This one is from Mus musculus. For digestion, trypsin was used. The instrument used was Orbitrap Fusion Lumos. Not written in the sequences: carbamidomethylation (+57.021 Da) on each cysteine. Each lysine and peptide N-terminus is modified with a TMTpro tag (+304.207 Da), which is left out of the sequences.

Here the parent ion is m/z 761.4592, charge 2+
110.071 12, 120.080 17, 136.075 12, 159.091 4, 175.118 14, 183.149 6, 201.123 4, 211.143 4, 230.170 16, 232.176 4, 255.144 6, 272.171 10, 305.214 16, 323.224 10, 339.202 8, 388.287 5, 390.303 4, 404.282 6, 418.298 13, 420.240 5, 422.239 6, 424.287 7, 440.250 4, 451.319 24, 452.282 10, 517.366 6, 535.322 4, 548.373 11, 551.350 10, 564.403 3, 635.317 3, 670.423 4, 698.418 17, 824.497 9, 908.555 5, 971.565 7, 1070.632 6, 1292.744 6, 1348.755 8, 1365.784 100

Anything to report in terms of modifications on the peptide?
No.

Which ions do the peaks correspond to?
y1 175.118; y2 272.171; y7 824.497; y8 971.565; y9 1070.632; b1 452.282; b2 551.350; b3 698.418; b5 908.555; y2-NH3 255.144; a1 424.287; a3 670.423; internal PLQ 339.202; internal PLQT 440.250; immonium F 120.080; tag ion 305.214

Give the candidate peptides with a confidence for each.
FVFPLQTIPR (99%)

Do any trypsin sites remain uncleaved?
It has none.

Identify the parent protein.
Solute carrier organic anion transporter family member 2A1 (Slco2a1, Q9EPT5), residues 389 to 398.